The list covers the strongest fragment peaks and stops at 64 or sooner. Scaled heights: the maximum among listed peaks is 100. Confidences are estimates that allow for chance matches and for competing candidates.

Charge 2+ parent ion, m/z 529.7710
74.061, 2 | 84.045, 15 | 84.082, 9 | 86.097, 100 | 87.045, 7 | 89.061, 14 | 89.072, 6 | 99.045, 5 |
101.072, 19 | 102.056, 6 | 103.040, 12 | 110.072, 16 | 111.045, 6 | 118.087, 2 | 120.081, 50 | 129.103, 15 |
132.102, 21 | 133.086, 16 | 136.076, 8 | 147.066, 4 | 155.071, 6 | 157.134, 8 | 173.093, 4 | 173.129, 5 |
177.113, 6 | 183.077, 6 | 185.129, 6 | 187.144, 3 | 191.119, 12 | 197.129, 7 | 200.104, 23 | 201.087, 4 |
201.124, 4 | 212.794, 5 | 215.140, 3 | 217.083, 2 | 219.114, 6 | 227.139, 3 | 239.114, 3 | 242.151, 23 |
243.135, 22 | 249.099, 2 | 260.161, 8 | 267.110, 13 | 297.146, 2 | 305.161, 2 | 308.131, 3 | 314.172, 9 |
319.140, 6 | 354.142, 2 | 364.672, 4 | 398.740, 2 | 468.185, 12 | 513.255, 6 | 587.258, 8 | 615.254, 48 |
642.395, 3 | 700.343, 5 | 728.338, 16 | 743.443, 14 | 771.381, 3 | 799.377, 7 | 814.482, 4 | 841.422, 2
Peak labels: 84.045 -> imm(E-H2O); 86.097 -> imm(L/I); 101.072 -> imm(Q); 102.056 -> imm(E); 110.072 -> imm(H); 120.081 -> imm(F); 132.102 -> y(1); 157.134 -> int IA-CO; 185.129 -> int IA; 200.104 -> int AQ; 217.083 -> int ES; 239.114 -> a(2); 242.151 -> y(2)-H2O; 243.135 -> y(2)-NH3; 249.099 -> b(2)-H2O; 260.161 -> y(2); 267.110 -> b(2); 308.131 -> b(5)++; 314.172 -> y(3)-NH3; 354.142 -> b(3); 364.672 -> b(6)++; 468.185 -> b(4); 587.258 -> a(5); 615.254 -> b(5); 700.343 -> a(6); 728.338 -> b(6); 771.381 -> a(7); 799.377 -> b(7)
Candidates:
- HESNFIAQL [confident]
Modifications: none
Theoretical neutral mass: 1057.5193 Da
Precursor error: +7.7 ppm
Matched intensity: 67%
Bonds covered: 7 of 8
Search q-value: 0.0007
Measured neutral mass: 1057.527 Da
Residues whose order the peaks leave open: H1-E2

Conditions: Sample source (organism): Homo sapiens. Sample details: strain: HAP1; material: cultured cells; extract: HLA class I immunopeptides (W6/32 immunoprecipitation). Digestion enzyme: none used. Tandem mass spectra were obtained on Q Exactive HF by means of HCD fragmentation.